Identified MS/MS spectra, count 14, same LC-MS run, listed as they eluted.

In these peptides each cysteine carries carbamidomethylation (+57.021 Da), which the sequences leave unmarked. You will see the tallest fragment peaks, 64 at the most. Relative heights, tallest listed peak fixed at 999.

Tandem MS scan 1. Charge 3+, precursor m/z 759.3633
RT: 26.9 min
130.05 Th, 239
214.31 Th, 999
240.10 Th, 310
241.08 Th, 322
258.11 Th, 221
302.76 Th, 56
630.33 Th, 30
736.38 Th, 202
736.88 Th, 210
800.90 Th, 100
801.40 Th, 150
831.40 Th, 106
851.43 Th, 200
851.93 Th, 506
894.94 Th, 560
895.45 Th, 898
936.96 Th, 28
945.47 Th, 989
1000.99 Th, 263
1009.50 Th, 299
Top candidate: [Acetyl]-SEQTSTENVEQSTERPQRK
Confidence in the match: 90%
Identified fragments: 130.05 = b1; 240.10 = internal EQ-H2O; 241.08 = b2-H2O; 258.11 = internal EQ; 736.38 = y12 2+; 736.88 = y12 2+ iso1; 800.90 = y13 2+; 801.40 = y13 2+ iso1; 851.43 = y14 2+; 894.94 = y15 2+; 895.45 = y15 2+ iso1; 936.96 = y16-NH3 2+; 945.47 = y16 2+; 1000.99 = y17-NH3 2+; 1009.50 = y17 2+

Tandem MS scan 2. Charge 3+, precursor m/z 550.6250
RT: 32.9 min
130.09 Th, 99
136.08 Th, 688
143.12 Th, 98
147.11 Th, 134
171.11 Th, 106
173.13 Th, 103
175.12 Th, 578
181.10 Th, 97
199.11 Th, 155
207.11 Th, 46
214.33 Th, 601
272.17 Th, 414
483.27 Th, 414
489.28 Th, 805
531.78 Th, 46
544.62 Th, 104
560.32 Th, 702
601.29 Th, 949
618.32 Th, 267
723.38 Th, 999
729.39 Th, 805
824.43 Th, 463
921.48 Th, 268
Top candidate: LRESDKPTYAGLGSR
Confidence in the match: 99%
Identified fragments: 136.08 = imm. Y; 143.12 = internal GL-CO; 171.11 = internal GL; 175.12 = y1; 181.10 = internal PT-H2O; 199.11 = internal PT; 489.28 = y5; 544.62 = p-H2O 3+; 560.32 = y6; 601.29 = b5; 723.38 = y7; 729.39 = b6; 824.43 = y8; 921.48 = y9

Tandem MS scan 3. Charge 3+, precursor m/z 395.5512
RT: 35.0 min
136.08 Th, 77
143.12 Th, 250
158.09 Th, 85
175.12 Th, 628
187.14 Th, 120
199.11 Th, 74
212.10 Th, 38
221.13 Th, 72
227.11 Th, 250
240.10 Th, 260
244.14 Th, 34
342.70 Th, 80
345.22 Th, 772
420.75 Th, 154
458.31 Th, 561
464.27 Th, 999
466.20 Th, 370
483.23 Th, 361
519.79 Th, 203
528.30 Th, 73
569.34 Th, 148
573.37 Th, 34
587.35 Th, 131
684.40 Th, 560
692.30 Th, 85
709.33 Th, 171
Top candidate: EQSRPELGIR
Confidence in the match: 99%
Identified fragments: 158.09 = y1-NH3; 175.12 = y1; 240.10 = b2-H2O; 244.14 = internal SR; 342.70 = y6 2+; 345.22 = y3; 420.75 = y7 2+; 458.31 = y4; 464.27 = y8 2+; 483.23 = b4-H2O; 519.79 = y9-NH3 2+; 528.30 = y9 2+; 569.34 = y5-H2O; 587.35 = y5; 684.40 = y6; 709.33 = b6-H2O

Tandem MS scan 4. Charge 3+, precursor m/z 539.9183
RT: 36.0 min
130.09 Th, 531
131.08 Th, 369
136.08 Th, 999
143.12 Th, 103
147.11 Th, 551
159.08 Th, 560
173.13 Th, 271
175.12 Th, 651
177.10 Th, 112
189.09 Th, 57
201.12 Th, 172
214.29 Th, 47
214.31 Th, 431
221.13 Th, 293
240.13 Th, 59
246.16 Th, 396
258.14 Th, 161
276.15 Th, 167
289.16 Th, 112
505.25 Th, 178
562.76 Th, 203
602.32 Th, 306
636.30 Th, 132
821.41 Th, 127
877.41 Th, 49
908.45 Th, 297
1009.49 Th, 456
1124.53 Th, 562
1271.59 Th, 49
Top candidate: TGSTFDTSYRPEEK
Confidence in the match: 99%
Identified fragments: 130.09 = y1-NH3; 131.08 = a2; 136.08 = imm. Y; 147.11 = y1; 159.08 = b2; 189.09 = internal ST; 258.14 = y2-H2O; 276.15 = y2; 505.25 = y8 2+; 562.76 = y9 2+; 636.30 = y10 2+; 821.41 = y6; 908.45 = y7; 1009.49 = y8; 1124.53 = y9; 1271.59 = y10

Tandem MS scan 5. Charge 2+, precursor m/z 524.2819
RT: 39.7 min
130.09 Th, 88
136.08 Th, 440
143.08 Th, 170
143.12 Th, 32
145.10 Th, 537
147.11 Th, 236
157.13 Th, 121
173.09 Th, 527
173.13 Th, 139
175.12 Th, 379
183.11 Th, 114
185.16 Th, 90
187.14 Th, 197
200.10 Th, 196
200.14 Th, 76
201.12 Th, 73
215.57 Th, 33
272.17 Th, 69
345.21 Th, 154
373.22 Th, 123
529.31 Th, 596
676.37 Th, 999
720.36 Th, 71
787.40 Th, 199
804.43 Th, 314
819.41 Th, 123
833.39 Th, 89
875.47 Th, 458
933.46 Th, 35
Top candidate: TAAQFGVTPR
Confidence in the match: 99%
Identified fragments: 143.08 = internal AA; 145.10 = a2; 173.09 = b2; 173.13 = internal VT-CO; 175.12 = y1; 183.11 = internal VT-H2O; 200.10 = internal AQ; 201.12 = internal VT; 272.17 = y2; 373.22 = y3; 529.31 = y5; 676.37 = y6; 787.40 = y7-NH3; 804.43 = y7; 875.47 = y8

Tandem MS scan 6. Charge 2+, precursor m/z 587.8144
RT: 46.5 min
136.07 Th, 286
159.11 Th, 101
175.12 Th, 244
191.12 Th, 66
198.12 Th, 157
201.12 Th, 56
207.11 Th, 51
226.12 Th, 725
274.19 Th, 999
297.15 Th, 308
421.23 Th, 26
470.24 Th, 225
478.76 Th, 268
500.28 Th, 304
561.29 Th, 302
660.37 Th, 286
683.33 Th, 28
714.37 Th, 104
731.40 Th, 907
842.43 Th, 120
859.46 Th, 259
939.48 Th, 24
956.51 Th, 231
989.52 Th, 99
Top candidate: FAPQAVATDVR
Confidence in the match: 99%
Identified fragments: 175.12 = y1; 191.12 = a2; 198.12 = internal PQ-CO; 226.12 = internal PQ; 274.19 = y2; 297.15 = internal APQ; 421.23 = y8-H2O 2+; 470.24 = y9-NH3 2+; 478.76 = y9 2+; 561.29 = y5; 660.37 = y6; 714.37 = y7-NH3; 731.40 = y7; 842.43 = y8-NH3; 859.46 = y8; 939.48 = y9-NH3; 956.51 = y9

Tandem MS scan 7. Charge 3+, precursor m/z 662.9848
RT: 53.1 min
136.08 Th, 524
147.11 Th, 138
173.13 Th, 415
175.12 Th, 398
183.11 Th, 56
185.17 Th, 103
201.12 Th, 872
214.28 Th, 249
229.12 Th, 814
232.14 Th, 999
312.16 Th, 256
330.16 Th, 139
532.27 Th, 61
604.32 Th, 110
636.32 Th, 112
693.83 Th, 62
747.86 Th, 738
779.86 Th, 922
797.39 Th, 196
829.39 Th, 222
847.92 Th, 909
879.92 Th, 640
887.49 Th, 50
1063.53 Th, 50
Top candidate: VETVGDDIAWM[Oxidation]RPGPDGR
Confidence in the match: 85%
Identified fragments: 175.12 = y1; 201.12 = a2; 229.12 = b2; 232.14 = y2; 312.16 = b3-H2O; 330.16 = b3; 604.32 = y11-CH4SO 2+; 636.32 = y11 2+; 693.83 = y12 2+; 747.86 = y14-CH4SO 2+; 779.86 = y14 2+; 829.39 = b8; 847.92 = y16-CH4SO 2+; 879.92 = y16 2+

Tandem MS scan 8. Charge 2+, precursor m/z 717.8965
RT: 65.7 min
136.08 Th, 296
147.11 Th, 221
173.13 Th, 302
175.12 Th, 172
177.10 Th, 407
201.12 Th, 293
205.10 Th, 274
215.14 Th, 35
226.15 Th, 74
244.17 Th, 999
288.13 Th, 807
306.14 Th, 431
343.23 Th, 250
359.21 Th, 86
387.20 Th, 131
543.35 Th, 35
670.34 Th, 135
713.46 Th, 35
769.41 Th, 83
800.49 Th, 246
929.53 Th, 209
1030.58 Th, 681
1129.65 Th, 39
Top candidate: GFTVTESGITVVPK
Confidence in the match: 99%
Identified fragments: 147.11 = y1; 173.13 = internal TV-CO; 177.10 = a2; 201.12 = internal TV; 205.10 = b2; 215.14 = internal IT; 226.15 = y2-H2O; 244.17 = y2; 288.13 = b3-H2O; 306.14 = b3; 343.23 = y3; 387.20 = b4-H2O; 543.35 = y5; 713.46 = y7; 800.49 = y8; 929.53 = y9; 1030.58 = y10; 1129.65 = y11

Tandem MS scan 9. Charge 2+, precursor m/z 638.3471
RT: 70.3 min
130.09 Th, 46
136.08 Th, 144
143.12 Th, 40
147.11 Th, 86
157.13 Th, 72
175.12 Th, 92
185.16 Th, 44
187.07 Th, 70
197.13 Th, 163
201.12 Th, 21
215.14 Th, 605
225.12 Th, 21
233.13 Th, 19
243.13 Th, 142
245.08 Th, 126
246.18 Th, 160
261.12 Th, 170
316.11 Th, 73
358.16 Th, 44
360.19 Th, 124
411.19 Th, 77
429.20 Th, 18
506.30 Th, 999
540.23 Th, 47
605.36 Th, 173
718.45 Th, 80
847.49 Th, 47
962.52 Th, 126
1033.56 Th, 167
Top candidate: ELADELVPYVK
Confidence in the match: 99%
Identified fragments: 130.09 = y1-NH3; 136.08 = imm. Y; 147.11 = y1; 187.07 = internal AD; 197.13 = internal VP; 215.14 = a2; 225.12 = b2-H2O; 233.13 = internal PY-CO; 243.13 = b2; 245.08 = internal DE; 246.18 = y2; 261.12 = internal PY; 316.11 = internal ADE; 358.16 = internal DEL; 360.19 = internal VPY; 411.19 = b4-H2O; 429.20 = b4; 506.30 = y4; 540.23 = b5-H2O; 605.36 = y5; 718.45 = y6; 847.49 = y7; 962.52 = y8; 1033.56 = y9

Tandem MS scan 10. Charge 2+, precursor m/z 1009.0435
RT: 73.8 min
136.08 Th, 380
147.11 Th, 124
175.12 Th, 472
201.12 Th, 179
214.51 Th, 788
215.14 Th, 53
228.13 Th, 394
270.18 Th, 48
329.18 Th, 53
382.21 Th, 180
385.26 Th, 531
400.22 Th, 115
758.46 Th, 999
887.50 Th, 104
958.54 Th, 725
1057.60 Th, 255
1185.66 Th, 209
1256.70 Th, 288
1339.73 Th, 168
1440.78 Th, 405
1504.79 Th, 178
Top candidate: VQTAITM[Oxidation]AQVAEPYLPLR
Confidence in the match: 99%
Identified fragments: 136.08 = imm. Y; 175.12 = y1; 215.14 = internal IT; 228.13 = b2; 329.18 = b3; 382.21 = b4-H2O; 385.26 = y3; 400.22 = b4; 758.46 = y6; 887.50 = y7; 958.54 = y8; 1057.60 = y9; 1185.66 = y10; 1256.70 = y11; 1339.73 = y12-CH4SO; 1440.78 = y13-CH4SO; 1504.79 = y13

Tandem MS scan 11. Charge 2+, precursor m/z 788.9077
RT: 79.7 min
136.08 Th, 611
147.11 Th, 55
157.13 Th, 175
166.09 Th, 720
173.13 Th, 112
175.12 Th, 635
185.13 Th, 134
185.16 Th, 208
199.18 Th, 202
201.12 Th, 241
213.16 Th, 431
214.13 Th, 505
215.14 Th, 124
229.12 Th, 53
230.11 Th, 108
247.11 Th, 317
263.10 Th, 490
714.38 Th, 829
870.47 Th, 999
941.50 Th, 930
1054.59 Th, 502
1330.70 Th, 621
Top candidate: VM[Oxidation]FELAGVPEELAR
Confidence in the match: 90%
Identified fragments: 157.13 = internal LA-CO; 175.12 = y1; 185.13 = internal LA; 247.11 = b2; 714.38 = y6; 870.47 = y8; 941.50 = y9; 1054.59 = y10; 1330.70 = y12

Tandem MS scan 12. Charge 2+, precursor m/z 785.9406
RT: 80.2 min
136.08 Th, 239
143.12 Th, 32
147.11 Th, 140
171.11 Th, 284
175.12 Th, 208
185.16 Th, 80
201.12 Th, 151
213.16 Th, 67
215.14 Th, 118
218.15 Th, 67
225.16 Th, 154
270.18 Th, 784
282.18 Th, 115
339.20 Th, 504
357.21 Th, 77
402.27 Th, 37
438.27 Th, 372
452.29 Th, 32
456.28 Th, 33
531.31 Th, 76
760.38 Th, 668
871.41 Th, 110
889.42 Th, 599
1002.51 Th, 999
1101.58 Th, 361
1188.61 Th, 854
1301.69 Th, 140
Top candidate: IGVISVIEGGDEALAK
Confidence in the match: 99%
Identified fragments: 143.12 = a2; 147.11 = y1; 171.11 = b2; 185.16 = internal VI-CO; 201.12 = y2-NH3; 213.16 = internal VI; 218.15 = y2; 270.18 = b3; 357.21 = internal GVIS; 402.27 = y4; 452.29 = b5-H2O; 531.31 = y5; 760.38 = y8; 871.41 = y9-H2O; 889.42 = y9; 1002.51 = y10; 1101.58 = y11; 1188.61 = y12; 1301.69 = y13

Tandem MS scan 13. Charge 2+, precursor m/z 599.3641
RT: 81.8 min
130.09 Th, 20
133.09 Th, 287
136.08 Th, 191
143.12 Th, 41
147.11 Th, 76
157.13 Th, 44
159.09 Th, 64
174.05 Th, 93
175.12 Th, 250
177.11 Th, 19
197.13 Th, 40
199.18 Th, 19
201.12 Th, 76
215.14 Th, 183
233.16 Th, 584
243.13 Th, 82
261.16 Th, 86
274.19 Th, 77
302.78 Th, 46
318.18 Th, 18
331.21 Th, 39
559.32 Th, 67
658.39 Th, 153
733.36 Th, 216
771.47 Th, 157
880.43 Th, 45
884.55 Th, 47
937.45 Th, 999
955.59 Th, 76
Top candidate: ELALLVVEGVR
Confidence in the match: 99%
Identified fragments: 175.12 = y1; 215.14 = a2; 243.13 = b2; 274.19 = y2; 331.21 = y3; 559.32 = y5; 658.39 = y6; 771.47 = y7; 884.55 = y8; 955.59 = y9

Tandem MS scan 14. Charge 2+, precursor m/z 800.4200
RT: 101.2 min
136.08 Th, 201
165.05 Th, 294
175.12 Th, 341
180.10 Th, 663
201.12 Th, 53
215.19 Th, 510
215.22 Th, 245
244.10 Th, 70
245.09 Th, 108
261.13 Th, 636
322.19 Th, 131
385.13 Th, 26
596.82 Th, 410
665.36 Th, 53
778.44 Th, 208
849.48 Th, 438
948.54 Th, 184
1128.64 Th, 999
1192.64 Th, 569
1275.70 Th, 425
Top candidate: IM[Oxidation]FPM[Oxidation]VALLTEFR
Confidence in the match: 99%
Identified fragments: 175.12 = y1; 245.09 = internal PM[Oxidation]; 261.13 = b2; 322.19 = y2; 596.82 = y10 2+; 665.36 = y5; 778.44 = y6; 849.48 = y7; 948.54 = y8; 1128.64 = y10-CH4SO; 1192.64 = y10; 1275.70 = y11-CH4SO

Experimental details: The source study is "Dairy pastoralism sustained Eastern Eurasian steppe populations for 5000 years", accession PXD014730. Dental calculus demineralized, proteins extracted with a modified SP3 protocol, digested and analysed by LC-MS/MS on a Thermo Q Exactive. Digestion of the proteins employed trypsin. The peptides were measured on Q Exactive.